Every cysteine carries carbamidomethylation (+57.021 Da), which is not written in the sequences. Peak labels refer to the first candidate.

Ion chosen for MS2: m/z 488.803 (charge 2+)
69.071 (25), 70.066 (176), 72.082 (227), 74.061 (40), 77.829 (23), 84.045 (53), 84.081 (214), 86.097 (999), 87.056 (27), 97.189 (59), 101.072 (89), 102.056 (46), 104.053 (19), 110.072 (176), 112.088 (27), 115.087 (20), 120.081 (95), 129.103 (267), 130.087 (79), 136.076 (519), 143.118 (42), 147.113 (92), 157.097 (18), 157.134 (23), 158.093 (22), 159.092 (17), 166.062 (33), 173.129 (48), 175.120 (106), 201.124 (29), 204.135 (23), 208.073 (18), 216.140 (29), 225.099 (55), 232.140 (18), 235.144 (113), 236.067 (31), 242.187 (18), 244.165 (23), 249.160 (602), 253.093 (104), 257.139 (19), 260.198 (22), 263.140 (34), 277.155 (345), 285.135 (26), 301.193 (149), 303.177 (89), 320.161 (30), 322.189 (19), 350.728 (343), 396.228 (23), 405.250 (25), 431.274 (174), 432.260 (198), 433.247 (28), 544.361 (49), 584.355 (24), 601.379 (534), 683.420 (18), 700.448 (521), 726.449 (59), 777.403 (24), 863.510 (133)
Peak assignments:
- imm L/I, 86.097
- a2, 249.160
- y6, 601.379
- y7, 700.448
- imm Y, 136.076
- b2, 277.155
- y7^2, 350.728
- internal VG-28, 129.103
- imm V, 72.082
- imm K-17, 84.081
- y8^2, 432.260
- y4, 431.274
- y6^2, 301.193
- y8, 863.510
- internal YV-28, 235.144
- y1, 175.120
- y3, 303.177
- y5, 544.361
- internal YV, 263.140
- internal YVG, 320.161
- y4^2, 216.140
- b4, 433.247
- imm R-17, 112.088
- a4, 405.250
- y6-17, 584.355
- y1-17, 158.093
- internal IK, 242.187
- y2, 232.140
- y7-17, 683.420
- internal VG, 157.097
Best hit: IYVGIKAGR 0.99
Chemical formula: C45H77N13O11
Intensity explained: 78%
Bond coverage: 8 of 8
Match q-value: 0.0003
Protein: Vitellogenin A (VgA, A0A1L5LBJ0)

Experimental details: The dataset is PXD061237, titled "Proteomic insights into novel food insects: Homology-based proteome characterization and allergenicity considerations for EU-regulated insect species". Six edible insect species were profiled by nanoflow LC-MS/MS to build homology-based protein databases and detect allergens. The design compares species rather than treatments. Sample details: material: dried whole insect powder. For digestion, trypsin was used. The measurements were made on Q Exactive HF.